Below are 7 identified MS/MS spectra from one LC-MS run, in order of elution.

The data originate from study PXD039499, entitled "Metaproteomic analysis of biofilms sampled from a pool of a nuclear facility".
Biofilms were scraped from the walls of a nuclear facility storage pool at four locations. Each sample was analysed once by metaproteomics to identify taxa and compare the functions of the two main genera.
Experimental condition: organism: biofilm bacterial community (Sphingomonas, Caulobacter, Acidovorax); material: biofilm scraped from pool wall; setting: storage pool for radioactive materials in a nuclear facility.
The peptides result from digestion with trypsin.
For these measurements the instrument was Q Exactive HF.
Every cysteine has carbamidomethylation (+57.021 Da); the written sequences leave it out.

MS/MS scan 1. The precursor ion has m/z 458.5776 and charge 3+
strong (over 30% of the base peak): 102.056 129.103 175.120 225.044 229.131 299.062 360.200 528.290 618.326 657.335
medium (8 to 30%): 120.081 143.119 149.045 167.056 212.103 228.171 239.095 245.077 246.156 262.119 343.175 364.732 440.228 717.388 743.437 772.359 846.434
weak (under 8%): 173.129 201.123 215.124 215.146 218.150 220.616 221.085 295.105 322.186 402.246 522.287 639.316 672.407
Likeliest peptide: VKFNLDEAPNAR (0.98)
Elemental formula: C60H96N18O19 | Calculated monoisotopic mass: 1372.7099 Da | Mass error: +0.8 ppm | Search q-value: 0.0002
Assignments:
102.056  imm E
120.081  imm F
175.120  y1
212.103  int PN
220.616  y4-NH3++
228.171  b2
229.131  y4++
245.077  int DE
246.156  y2
262.119  int FN
343.175  y3-NH3
360.200  y3
440.228  y4-NH3
528.290  y5
639.316  y6-H2O
657.335  y6
717.388  b6
772.359  y7
846.434  b7

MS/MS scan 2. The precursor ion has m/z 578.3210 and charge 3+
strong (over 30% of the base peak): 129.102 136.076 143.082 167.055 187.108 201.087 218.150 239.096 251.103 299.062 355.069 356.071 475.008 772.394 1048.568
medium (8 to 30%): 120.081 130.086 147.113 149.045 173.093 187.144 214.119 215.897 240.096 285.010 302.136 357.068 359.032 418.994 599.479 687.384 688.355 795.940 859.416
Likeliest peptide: AAAETLKPVYDKLDAK (0.90)
Elemental formula: C78H129N19O25 | Calculated monoisotopic mass: 1731.9407 Da | Mass error: +0.3 ppm | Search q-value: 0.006
Assignments:
129.102  y1-H2O
130.086  y1-NH3
136.076  imm Y
143.082  b2
147.113  y1
214.119  b3
218.150  y2
302.136  int AET
687.384  y12-NH3++
795.940  y14++
1048.568  y9

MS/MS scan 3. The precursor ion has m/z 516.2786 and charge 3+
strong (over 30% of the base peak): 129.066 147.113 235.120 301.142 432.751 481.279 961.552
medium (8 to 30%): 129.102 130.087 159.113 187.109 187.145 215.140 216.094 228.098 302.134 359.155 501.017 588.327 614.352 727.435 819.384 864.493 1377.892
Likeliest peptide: AGGSVDVPHIVPAAEK (0.90)
Elemental formula: C68H111N19O22 | Calculated monoisotopic mass: 1545.8151 Da | Mass error: -0.7 ppm | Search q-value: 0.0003
Assignments:
129.066  b2
129.102  y1-H2O
130.087  y1-NH3
147.113  y1
159.113  int SV-CO
187.109  int SV
235.120  int PH
302.134  int SVD
359.155  int GSVD
432.751  y8++
481.279  y9++
588.327  y11++
614.352  y6
727.435  y7
864.493  y8
961.552  y9

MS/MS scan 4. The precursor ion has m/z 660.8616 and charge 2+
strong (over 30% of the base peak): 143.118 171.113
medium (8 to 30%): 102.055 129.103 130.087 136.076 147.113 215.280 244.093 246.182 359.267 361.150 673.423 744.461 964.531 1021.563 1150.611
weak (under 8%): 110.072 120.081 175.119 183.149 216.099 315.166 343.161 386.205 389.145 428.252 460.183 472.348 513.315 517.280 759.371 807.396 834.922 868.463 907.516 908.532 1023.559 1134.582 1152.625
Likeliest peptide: GIEGGYANSLLVK (0.99)
Elemental formula: C59H97N15O19 | Calculated monoisotopic mass: 1319.7085 Da | Mass error: +0.1 ppm | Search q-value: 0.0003
Assignments:
102.055  imm E
129.103  y1-H2O
130.087  y1-NH3
136.076  imm Y
143.118  a2
147.113  y1
171.113  b2
244.093  int EGG
246.182  y2
315.166  int NSL
359.267  y3
386.205  int ANSL
428.252  int NSLL
472.348  y4
673.423  y6
744.461  y7
907.516  y8
1021.563  y10
1150.611  y11

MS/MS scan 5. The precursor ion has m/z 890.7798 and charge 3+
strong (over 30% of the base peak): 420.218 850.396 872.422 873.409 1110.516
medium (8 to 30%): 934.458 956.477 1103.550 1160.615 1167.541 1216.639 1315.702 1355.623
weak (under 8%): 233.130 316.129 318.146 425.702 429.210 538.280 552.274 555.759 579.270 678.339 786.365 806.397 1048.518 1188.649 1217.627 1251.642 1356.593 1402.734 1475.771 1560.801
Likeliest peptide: GLGSNERLEFIVSTGPYPSESAMTK (0.90)
Elemental formula: C116H184N30O40S | Calculated monoisotopic mass: 2669.3007 Da | Mass error: +6.3 ppm | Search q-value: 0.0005
Assignments:
318.146  int GPY
425.702  y8++
429.210  b5
552.274  b10++
555.759  y10++
850.396  y8
956.477  b9
1048.518  y19-NH3++
1103.550  b10
1110.516  y10
1167.541  y11
1216.639  b11
1315.702  b12
1355.623  y13
1402.734  b13
1560.801  b15

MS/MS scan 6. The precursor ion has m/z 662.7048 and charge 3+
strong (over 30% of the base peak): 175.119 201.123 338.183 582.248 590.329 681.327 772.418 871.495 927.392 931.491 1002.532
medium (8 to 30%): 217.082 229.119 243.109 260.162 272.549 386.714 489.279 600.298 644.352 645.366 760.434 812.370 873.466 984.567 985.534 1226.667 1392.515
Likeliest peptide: KLSDTVQVIAGNVATAAATR (0.90)
Elemental formula: C84H148N26O29 | Calculated monoisotopic mass: 1985.0906 Da | Mass error: +1.0 ppm | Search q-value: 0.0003
Assignments:
175.119  y1
201.123  int LS
217.082  int DT
243.109  int AGN
386.714  b7++
489.279  y5
590.329  y6
644.352  b6
760.434  y8
772.418  b7
871.495  b8
931.491  y10
984.567  b9
1002.532  y11
1226.667  b12

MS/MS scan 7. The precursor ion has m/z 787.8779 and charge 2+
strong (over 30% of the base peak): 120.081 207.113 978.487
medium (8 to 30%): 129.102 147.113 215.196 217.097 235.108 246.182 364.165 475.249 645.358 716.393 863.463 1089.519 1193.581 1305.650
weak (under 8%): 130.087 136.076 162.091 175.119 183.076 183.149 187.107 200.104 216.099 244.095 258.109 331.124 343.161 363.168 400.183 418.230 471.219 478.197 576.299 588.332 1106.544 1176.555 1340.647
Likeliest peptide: FSFSQDFAGLGGDVK (0.99)
Elemental formula: C72H103N17O23 | Calculated monoisotopic mass: 1573.7413 Da | Mass error: -0.0 ppm | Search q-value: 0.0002
Assignments:
120.081  imm F
129.102  y1-H2O
130.087  y1-NH3
147.113  y1
207.113  a2
216.099  int SQ
217.097  b2-H2O
235.108  b2
244.095  int QD
246.182  y2
331.124  int SQD
343.161  int LGGD
363.168  int FSQ
364.165  b3-H2O
418.230  y4
475.249  y5
478.197  int FSQD
588.332  y6
645.358  y7
716.393  y8
863.463  y9
978.487  y10
1089.519  y11-NH3
1106.544  y11
1176.555  y12-NH3
1193.581  y12
1340.647  y13